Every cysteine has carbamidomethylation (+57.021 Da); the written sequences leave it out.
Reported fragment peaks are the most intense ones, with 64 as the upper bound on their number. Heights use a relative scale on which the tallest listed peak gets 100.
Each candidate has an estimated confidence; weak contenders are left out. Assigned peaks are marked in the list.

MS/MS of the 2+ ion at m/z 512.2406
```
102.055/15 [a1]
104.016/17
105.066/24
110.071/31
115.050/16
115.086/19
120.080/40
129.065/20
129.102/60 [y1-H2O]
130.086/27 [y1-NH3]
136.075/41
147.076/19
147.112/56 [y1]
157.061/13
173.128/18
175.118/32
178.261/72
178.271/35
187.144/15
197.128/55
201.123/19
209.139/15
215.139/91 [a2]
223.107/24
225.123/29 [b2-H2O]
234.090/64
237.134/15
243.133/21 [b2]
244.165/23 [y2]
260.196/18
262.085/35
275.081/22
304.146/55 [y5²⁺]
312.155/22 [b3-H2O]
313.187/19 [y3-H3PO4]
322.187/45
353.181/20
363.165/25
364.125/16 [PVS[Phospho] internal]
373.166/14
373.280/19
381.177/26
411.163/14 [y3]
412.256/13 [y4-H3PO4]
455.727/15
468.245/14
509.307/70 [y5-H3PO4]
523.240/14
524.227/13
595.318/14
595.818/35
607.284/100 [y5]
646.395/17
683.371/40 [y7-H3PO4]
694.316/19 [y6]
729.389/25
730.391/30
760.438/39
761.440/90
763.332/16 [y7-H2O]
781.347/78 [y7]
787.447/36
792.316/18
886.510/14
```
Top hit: ELSSPVS[Phospho]PK - confident, 99%
Mods: phosphorylation on S7 | Chemical formula: C41H71N10O18P | Calculated mass: 1022.4685 Da | Mass error: -1.9 ppm | Explained intensity: 39% | Backbone bonds with an ion: 6 of 8 | From protein: Microtubule associated protein 1A (MAP1A, A0A096NSP2) | Protein positions: 2031-2039

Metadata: Experimental condition: organism: Papio (baboon). The digest was prepared with trypsin. Acquisition details: instrument Orbitrap Fusion Lumos, fragmentation HCD.